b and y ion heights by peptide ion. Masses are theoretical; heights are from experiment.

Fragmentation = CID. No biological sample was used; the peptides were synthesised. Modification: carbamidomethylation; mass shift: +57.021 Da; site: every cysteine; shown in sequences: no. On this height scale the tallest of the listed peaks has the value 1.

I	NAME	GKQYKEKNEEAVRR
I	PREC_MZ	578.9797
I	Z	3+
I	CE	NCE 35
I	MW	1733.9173
175.119	0.030 y(1)
186.124	0.060 b(2)
251.166	0.060 y(4) 2+
314.182	0.060 b(3)
315.688	0.070 y(5) 2+
380.209	0.020 y(6) 2+
431.743	0.020 b(7) 2+
437.230	0.040 y(7) 2+
477.246	0.050 b(4)
488.764	0.010 b(8) 2+
501.326	0.320 y(4)
553.285	0.060 b(9) 2+
565.799	0.210 y(9) 2+
605.341	0.020 b(5)
617.807	0.020 b(10) 2+
629.847	0.210 y(10) 2+
630.368	0.260 y(5)
653.325	0.020 b(11) 2+
702.859	0.050 b(12) 2+
711.378	1.000 y(11) 2+
734.383	0.030 b(6)
759.411	0.050 y(6)
775.408	0.930 y(12) 2+
780.910	0.220 b(13) 2+
862.478	0.020 b(7)
1105.564	0.020 b(9)
1234.606	0.010 b(10)

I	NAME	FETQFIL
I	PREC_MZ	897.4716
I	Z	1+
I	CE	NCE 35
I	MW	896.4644
277.118	0.030 b(2)
378.166	0.040 b(3)
506.225	0.050 b(4)
621.361	0.060 y(5)
653.293	0.330 b(5)
766.377	1.000 b(6)

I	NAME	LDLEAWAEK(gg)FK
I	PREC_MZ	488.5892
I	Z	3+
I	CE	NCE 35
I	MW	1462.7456
147.113	0.010 y(1)
229.118	0.160 b(2)
294.181	0.120 y(2)
333.184	0.030 y(4) 2+
342.202	0.060 b(3)
368.703	0.180 y(5) 2+
461.743	0.070 y(6) 2+
471.245	0.060 b(4)
497.261	0.070 y(7) 2+
536.319	0.170 y(3)
542.282	0.070 b(5)
561.783	0.090 y(8) 2+
585.793	0.030 b(9) 2+
618.325	1.000 y(9) 2+
659.327	0.010 b(10) 2+
665.362	0.250 y(4)
675.838	0.370 y(10) 2+
728.361	0.120 b(6)
736.399	0.170 y(5)
799.398	0.040 b(7)
922.478	0.020 y(6)
928.441	0.010 b(8)
993.515	0.030 y(7)

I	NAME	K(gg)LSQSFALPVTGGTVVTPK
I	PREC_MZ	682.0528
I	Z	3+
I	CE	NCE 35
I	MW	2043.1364
244.166	0.120 y(2)
329.680	0.010 b(5) 2+
345.213	0.580 y(3)
351.213	0.010 y(7) 2+
356.229	0.050 b(2)
403.214	0.020 b(6) 2+
430.248	0.060 y(9) 2+
438.732	0.100 b(7) 2+
443.261	0.020 b(3)
444.282	0.090 y(4)
479.782	0.010 y(10) 2+
495.274	0.440 b(8) 2+
528.308	1.000 y(11) 2+
543.350	0.130 y(5)
571.320	0.030 b(4)
584.850	0.190 y(12) 2+
593.335	0.250 b(10) 2+
620.369	0.060 y(13) 2+
644.398	0.860 y(6)
658.352	0.050 b(5)
672.370	0.080 b(12) 2+
700.880	0.020 b(13) 2+
701.419	0.270 y(7)
737.419	0.020 y(15) 2+
751.404	0.070 b(14) 2+
758.441	0.560 y(8)
800.938	0.130 b(15) 2+
801.448	0.040 y(16) 2+
805.420	0.040 b(6)
844.965	0.030 y(17) 2+
850.473	0.610 b(16) 2+
859.488	0.320 y(9)
876.457	0.270 b(7)
900.996	0.530 b(17) 2+
949.523	0.020 b(18) 2+
958.557	0.050 y(10)
989.541	0.720 b(8)
1055.609	0.590 y(11)
1185.663	0.010 b(10)
1343.732	0.010 b(12)

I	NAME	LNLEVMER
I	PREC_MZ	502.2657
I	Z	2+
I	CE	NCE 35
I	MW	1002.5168
175.119	0.020 y(1)
228.134	0.820 b(2)
332.160	0.020 y(5) 2+
341.218	0.260 b(3)
388.702	0.080 y(6) 2+
435.202	0.020 y(3)
445.724	0.280 y(7) 2+
470.261	0.280 b(4)
534.270	0.510 y(4)
663.313	0.780 y(5)
776.397	1.000 y(6)
890.440	0.090 y(7)

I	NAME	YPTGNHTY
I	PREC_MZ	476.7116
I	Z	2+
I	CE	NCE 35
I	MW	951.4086
182.081	0.490 y(1)
261.123	0.350 b(2)
283.129	0.550 y(2)
296.130	0.030 y(5) 2+
335.651	0.030 b(6) 2+
346.654	0.140 y(6) 2+
362.171	0.140 b(3)
386.175	0.810 b(7) 2+
395.180	1.000 y(7) 2+
419.193	0.050 b(4)
420.188	0.040 y(3)
533.235	0.020 b(5)
534.231	0.030 y(4)
591.252	0.190 y(5)
670.294	0.360 b(6)
692.300	0.530 y(6)
771.342	0.290 b(7)
789.353	0.200 y(7)

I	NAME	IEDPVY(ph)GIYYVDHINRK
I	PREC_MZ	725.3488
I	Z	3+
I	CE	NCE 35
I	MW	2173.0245
243.134	0.060 b(2)
334.204	0.010 y(5) 2+
358.161	0.060 b(3)
522.783	0.010 y(8) 2+
530.341	0.020 y(4)
554.282	0.020 b(5)
604.315	0.010 y(9) 2+
660.857	0.050 y(10) 2+
667.400	0.030 y(5)
689.367	0.050 y(11) 2+
810.882	0.060 y(12) 2+
822.853	0.010 b(13) 2+
860.416	0.030 y(13) 2+
879.395	0.010 b(14) 2+
881.495	0.010 y(7)
908.943	0.500 y(14) 2+
936.416	0.020 b(15) 2+
966.456	1.000 y(15) 2+
967.417	0.110 b(8)
1014.467	0.020 b(16) 2+
1030.978	0.150 y(16) 2+
1044.558	0.010 y(8)
1207.622	0.020 y(9)

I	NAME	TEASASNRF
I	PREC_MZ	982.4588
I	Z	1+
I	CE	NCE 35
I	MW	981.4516
523.262	0.020 y(4)
594.299	0.040 y(5)
681.331	0.030 y(6)
752.369	1.000 y(7)
817.380	0.200 b(8)
881.411	0.020 y(8)

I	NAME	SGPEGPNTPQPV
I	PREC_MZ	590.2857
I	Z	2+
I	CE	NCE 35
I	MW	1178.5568
215.139	0.540 y(2)
343.198	0.020 y(3)
371.156	0.260 b(4)
428.178	0.080 b(5)
440.250	0.270 y(4)
525.230	0.020 b(6)
541.298	0.250 y(5)
639.273	0.170 b(7)
655.341	0.010 y(6)
740.321	0.220 b(8)
752.394	0.140 y(7)
809.415	0.400 y(8)
965.432	1.000 b(10)

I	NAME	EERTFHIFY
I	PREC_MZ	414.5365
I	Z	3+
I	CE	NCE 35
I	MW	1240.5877
182.081	1.000 y(1)
329.150	0.062 y(2)
457.230	0.125 b(7) 2+
530.764	0.438 b(8) 2+

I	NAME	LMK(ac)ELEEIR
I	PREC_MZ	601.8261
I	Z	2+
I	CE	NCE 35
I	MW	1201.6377
175.119	0.050 y(1)
245.132	0.090 b(2)
272.644	0.010 b(4) 2+
288.203	0.200 y(2)
330.190	0.020 y(5) 2+
415.237	0.410 b(3)
417.246	0.230 y(3)
479.764	1.000 y(7) 2+
544.280	0.180 b(4)
545.284	0.430 y(8) 2+
546.288	0.380 y(4)
657.364	0.130 b(5)
659.372	0.420 y(5)
786.407	0.100 b(6)
788.415	0.800 y(6)
915.449	0.140 b(7)
958.520	0.830 y(7)
1028.533	0.160 b(8)
1089.561	0.030 y(8)

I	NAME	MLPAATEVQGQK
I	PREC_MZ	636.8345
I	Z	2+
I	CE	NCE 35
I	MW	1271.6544
245.132	0.020 b(2)
332.193	0.030 y(3)
460.251	0.020 y(4)
484.259	0.030 b(5)
514.772	1.000 y(10) 2+
559.320	0.020 y(5)
585.307	0.020 b(6)
688.362	0.020 y(6)
714.349	0.020 b(7)
789.410	0.040 y(7)
813.417	0.010 b(8)
860.447	0.020 y(8)
941.476	0.030 b(9)
1028.537	0.100 y(10)
1126.556	0.020 b(11)

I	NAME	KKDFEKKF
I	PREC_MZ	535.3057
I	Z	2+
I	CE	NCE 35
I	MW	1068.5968
257.197	0.110 b(2)
276.163	0.010 y(4) 2+
294.181	0.140 y(2)
372.224	0.070 b(3)
422.276	0.130 y(3)
452.766	1.000 b(7) 2+
471.258	0.180 y(7) 2+
519.293	0.040 b(4)
648.335	0.210 b(5)
698.387	0.080 y(5)
776.430	0.370 b(6)
813.414	0.220 y(6)
904.525	0.010 b(7)
941.509	0.210 y(7)